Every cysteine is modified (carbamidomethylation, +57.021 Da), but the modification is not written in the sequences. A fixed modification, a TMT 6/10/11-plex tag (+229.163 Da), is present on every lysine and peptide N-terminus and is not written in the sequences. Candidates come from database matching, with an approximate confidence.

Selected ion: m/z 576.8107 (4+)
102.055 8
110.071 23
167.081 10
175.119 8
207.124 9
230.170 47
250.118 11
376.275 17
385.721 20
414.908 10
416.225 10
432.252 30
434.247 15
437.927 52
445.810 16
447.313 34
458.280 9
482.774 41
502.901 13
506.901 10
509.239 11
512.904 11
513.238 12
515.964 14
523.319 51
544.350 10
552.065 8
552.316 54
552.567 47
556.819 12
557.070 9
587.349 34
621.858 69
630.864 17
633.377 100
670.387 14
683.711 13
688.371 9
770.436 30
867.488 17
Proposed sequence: VETEKQS(ph)PPHGEAK
Confidence: 0.99
Modifications: phosphorylation on S7 | Elemental formula: C89[13C]12H166N22[15N]3O33P | Theoretical neutral mass: 2303.2131 Da | Bonds covered: 10 of 13 | Measured neutral mass: 2303.214 Da
Matched peaks: immonium E (102.06); immonium H (110.07); whole tag (230.17); y1 (376.28); y5^2 (385.72); y6^2 (434.25); y2 (447.31); b2 (458.28); y7^2 (482.77); b5^2 (523.32); precursor-H3PO4^4 (552.32); precursor-H3PO4^4 isotope (552.57); b6^2 (587.35); b7-H3PO4^2 (621.86); y4 (633.38); b8-H3PO4^2 (670.39); b4 (688.37); y5 (770.44); y6 (867.49)

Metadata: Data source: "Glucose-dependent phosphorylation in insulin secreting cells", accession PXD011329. Sample origin: Rattus norvegicus. Sample conditions: strain: INS-1E; material: cell lysate; medium: Krebs-Ringer bicarbonate HEPES buffer; extract: TiO2 phosphopeptide-enriched; multiplexed conditions: high glucose 16.7 mM and low glucose 2.5 mM at 5, 30 and 60 min. Protease used: trypsin. The measurements were made on LTQ Orbitrap Elite.